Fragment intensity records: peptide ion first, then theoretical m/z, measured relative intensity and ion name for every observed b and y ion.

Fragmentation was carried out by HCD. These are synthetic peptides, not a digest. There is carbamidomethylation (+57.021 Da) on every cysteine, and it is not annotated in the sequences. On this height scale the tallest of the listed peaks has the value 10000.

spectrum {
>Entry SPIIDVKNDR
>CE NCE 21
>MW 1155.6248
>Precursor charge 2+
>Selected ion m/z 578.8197
 Product m/z    abundance          Ion
======================================
     175.119         4045          y1+
     185.092         1946          b2+
     298.176         6875          b3+
     404.189         2428          y3+
     411.260         3367          b4+
     430.235          931         y7++
     486.777         7124         y8++
     526.287         3757          b5+
     532.284         3237          y4+
     535.304         4341         y9++
     625.356         2588          b6+
     631.352         3823          y5+
     746.379        10000          y6+
     859.463         7988          y7+
     972.547         2441          y8+
     982.520         3730          b9+
}

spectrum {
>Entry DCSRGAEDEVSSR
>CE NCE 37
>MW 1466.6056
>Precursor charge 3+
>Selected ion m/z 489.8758
 Product m/z    abundance          Ion
======================================
     175.119         2445          y1+
     224.629          143         y4++
     262.151         1372          y2+
     276.065          787          b2+
     288.613          147         b5++
     289.151           94         y5++
     324.132          159         b6++
     349.183        10000          y3+
     388.653          366         b7++
     446.167          163         b8++
     448.251         6372          y4+
     519.198          421          b4+
     553.265          375        y10++
     576.219          537          b5+
     577.294         2449          y5+
     596.781         4243        y11++
     647.254         1525        b12++
     647.257         1525          b6+
     676.797          522        y12++
     692.321         2345          y6+
     776.299         1918          b7+
     821.364          430          y7+
     891.326         3699          b8+
     949.422          472          y9+
    1020.369         1709          b9+
}

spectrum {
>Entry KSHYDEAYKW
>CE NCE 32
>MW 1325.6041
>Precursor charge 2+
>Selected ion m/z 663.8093
 Product m/z    abundance          Ion
======================================
     205.097         1620          y1+
     216.134          482          b2+
     333.192         4963          y2+
     353.193         1161          b3+
     416.185          757         b7++
     496.255          954          y3+
     516.257         1423          b4+
     556.246         1447         y8++
     561.764         1261         b9++
     631.283         1107          b5+
     760.326         1373          b6+
     831.363         5505          b7+
     974.425         1285          y7+
     994.427        10000          b8+
    1111.484          842          y8+
    1122.521         1071          b9+
    1198.516         1148          y9+
}

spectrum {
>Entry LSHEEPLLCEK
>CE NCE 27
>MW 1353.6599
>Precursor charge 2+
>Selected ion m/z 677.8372
 Product m/z    abundance          Ion
======================================
     147.113          932          y1+
     201.123          261          b2+
     276.155          274          y2+
     338.182         1432          b3+
     436.186         1588          y3+
     467.225         1100          b4+
     577.779        10000         y9++
     596.267         1655          b5+
     621.295         3438        y10++
     759.407         3384          y6+
     806.404          405          b7+
     888.450         1681          y7+
     919.488          382          b8+
    1017.492         3137          y8+
}